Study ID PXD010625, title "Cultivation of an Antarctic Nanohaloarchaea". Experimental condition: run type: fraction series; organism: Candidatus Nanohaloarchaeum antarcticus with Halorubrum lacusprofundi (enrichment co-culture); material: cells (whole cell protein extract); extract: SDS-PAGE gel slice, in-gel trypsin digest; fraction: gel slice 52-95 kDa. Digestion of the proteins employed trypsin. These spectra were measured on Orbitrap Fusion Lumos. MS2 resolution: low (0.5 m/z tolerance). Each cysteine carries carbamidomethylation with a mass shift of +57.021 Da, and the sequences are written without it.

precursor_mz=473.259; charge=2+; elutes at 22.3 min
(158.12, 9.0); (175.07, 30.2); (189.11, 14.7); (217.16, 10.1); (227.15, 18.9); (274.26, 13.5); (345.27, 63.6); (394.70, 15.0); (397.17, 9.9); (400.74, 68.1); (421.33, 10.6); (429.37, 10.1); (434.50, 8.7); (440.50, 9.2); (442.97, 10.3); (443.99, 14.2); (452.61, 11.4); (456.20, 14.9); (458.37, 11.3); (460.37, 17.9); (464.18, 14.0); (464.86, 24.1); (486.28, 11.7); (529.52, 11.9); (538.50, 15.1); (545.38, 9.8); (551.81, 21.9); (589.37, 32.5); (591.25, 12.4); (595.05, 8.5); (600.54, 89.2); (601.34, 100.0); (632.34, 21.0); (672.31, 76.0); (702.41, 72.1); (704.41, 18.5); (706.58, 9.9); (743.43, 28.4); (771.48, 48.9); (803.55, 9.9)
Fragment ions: 175.07 -> y1; 274.26 -> y2; 345.27 -> y3; 460.37 -> y4; 589.37 -> y5; 702.41 -> y6; 486.28 -> b4; 601.34 -> b5; 672.31 -> b6; 771.48 -> b7; 158.12 -> y1-NH3; 227.15 -> b2-NH3; 743.43 -> a7; 464.18 -> p-H2O++
Proposed peptides:
* SRLEDAVR: 0.99
Modifications: none
Chemical formula: C38H68N14O14
Calculated monoisotopic mass: 944.5039 Da
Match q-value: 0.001
Residues the ladder does not order: S1-R2